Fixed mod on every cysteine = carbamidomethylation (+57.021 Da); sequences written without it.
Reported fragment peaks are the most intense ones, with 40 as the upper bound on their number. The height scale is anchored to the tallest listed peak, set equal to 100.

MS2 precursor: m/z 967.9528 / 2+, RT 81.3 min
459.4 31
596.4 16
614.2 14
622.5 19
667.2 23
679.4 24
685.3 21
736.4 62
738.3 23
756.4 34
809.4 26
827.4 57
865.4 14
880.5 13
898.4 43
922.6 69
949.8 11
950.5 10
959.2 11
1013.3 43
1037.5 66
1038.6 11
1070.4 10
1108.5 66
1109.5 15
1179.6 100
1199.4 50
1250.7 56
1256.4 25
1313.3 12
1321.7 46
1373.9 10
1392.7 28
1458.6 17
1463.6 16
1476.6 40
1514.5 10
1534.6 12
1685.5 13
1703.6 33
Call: GGASGAAAAAAAADGEGGYGGLGR
How sure: very high, 99%
Runners-up: n/a
Modifications: none | Chemical formula: C78H123N27O31 | Calculated monoisotopic mass: 1933.8878 Da | Mass error: +1.7 ppm | Backbone bonds with an ion: 15 of 23 | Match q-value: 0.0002 | Observed mass: 1933.891 Da | Stretches of unproven order: G1-A6, G20-L22, G23-R24
Explained peaks: y13 at 1179.6 | y10 at 922.6 | y11 at 1037.5 | y12 at 1108.5 | y8 at 736.4 | b12 at 827.4 | y14 at 1250.7 | b16 at 1199.4 | y15 at 1321.7 | b13 at 898.4 | b19 at 1476.6 | b11 at 756.4 | b22 at 1703.6 | y5 at 459.4 | y16 at 1392.7 | b12-H2O at 809.4 | y7 at 679.4 | b11-H2O at 738.3 | b10-H2O at 667.2 | b10 at 685.3 | y6 at 622.5 | b19-H2O at 1458.6 | b9-H2O at 596.4 | y17 at 1463.6 | y12 isotope at 1109.5 | b9 at 614.2 | y9 at 865.4 | b13-H2O at 880.5 | y18 at 1534.6 | y11 isotope at 1038.6 | p-H2O++ at 959.2 | b15 at 1070.4

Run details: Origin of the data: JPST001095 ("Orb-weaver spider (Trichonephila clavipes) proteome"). Species of origin: Trichonephila clavipes. Experimental condition: material: dragline silk. The proteins had been digested by trypsin. MS instrument: LTQ Orbitrap. Fragment m/z values are accurate only to about 0.5.